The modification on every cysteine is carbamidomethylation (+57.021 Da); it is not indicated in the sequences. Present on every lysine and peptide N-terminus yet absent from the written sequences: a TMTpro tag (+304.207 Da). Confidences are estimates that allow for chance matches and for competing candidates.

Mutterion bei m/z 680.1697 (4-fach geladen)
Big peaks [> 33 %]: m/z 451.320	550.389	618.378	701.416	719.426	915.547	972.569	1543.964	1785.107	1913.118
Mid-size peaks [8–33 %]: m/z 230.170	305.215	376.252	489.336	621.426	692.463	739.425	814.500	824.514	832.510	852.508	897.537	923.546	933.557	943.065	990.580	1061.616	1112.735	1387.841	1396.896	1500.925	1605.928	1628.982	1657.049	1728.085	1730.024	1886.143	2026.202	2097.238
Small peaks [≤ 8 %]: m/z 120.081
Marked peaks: 120.081 imm F; 305.215 tag ion; 376.252 b1; 451.320 y1; 489.336 b2; 550.389 y2; 618.378 b3; 621.426 y3; 692.463 y4; 701.416 b4-18; 719.426 b4; 814.500 b5-18; 832.510 b5; 915.547 b6-18; 933.557 b6; 972.569 b7-18; 990.580 b7; 1061.616 b8; 1112.735 y8; 1396.896 y10; 1543.964 y11; 1605.928 b12; 1657.049 y12; 1728.085 y13; 1785.107 y14; 1886.143 y15; 1913.118 b15; 2026.202 b16; 2097.238 b17
Best hit: ALETLTGALFQRPPLIAAVK
Chance of being right: 0.99
Not ruled out: nothing close
Molecular formula: C114[13C]14H215N27[15N]4O32
Monoisotopic mass: 2716.6501 Da
Error: -0.1 ppm
Backbone bonds with an ion: 16 of 19
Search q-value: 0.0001
Protein: H/ACA ribonucleoprotein complex subunit DKC1 (Dkc1, Q9ESX5)
Species: Mus musculus
Precursor neutral mass: 2716.650 Da
Order not shown by the fragments: Q11-R12, P13-L15

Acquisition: The sample was sourced from Mus musculus. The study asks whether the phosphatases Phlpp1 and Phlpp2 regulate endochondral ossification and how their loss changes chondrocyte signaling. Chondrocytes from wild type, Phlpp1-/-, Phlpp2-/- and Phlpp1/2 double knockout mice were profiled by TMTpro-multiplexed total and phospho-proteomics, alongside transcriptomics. Experimental condition: material: chondrocytes; extract: total protein (unenriched); fraction: 08. Proteolysis: trypsin. The instrument was Orbitrap Fusion Lumos.